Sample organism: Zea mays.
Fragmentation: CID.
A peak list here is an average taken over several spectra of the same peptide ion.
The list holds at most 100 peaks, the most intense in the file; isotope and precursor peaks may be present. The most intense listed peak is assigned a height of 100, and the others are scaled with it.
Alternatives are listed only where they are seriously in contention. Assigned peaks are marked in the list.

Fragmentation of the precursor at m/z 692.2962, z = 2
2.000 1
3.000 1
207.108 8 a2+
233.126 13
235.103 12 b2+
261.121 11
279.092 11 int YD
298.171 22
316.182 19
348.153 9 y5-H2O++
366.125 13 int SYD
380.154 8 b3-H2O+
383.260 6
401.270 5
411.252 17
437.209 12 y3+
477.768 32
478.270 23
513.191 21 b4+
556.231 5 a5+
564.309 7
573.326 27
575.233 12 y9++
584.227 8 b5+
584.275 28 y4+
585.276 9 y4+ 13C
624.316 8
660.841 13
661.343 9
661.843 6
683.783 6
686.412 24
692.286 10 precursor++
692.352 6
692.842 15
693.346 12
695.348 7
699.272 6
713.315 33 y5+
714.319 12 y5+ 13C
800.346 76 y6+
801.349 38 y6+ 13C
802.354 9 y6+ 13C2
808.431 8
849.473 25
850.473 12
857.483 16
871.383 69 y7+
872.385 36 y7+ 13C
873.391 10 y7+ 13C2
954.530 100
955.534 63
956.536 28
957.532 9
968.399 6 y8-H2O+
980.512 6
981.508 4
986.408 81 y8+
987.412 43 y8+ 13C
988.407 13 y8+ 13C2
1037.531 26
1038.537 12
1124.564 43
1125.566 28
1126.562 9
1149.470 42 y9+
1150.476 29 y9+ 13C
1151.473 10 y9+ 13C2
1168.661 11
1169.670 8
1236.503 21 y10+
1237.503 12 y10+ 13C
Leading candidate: FSYDASEFFDR - 99%
Mods: none | Molecular formula: C64H82N14O21